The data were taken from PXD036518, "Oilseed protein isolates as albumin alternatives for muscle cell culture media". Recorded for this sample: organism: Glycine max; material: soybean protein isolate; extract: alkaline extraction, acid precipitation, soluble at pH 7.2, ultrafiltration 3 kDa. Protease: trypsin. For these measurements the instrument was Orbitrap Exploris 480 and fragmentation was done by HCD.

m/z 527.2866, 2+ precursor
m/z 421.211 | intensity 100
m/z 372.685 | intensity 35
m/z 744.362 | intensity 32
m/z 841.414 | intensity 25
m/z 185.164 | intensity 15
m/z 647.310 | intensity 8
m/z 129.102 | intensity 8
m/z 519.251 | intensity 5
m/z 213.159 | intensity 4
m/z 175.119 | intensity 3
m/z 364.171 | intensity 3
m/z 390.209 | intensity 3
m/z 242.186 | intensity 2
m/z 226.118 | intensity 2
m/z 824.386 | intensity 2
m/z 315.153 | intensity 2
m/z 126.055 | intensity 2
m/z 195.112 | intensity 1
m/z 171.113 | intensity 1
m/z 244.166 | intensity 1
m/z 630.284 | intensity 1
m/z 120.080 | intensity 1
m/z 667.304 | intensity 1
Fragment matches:
175.119  y1 +R
390.209  y3 +SQ
519.251  y4 +E
647.310  y5 +Q
744.362  y6 +P
372.685  y6^2
841.414  y7 +P
421.211  y7^2
213.159  b2 +LV
630.284  y5-NH3
315.153  y5-H2O^2
364.171  y6-NH3^2
824.386  y7-NH3
185.164  a2
195.112  internal PP
226.118  internal PQ
667.304  internal PPQESQ
Proposed peptide: LVPPQESQR
Estimated confidence: secure
Mods: none
Calculated mass: 1052.5615 Da
Backbone bonds with an ion: 6 of 8
From protein: Glycinin G2 (GY2, P04405)
Protein positions: 473-481
Measured neutral mass: 1052.559 Da
Termini: one end was not made by the enzyme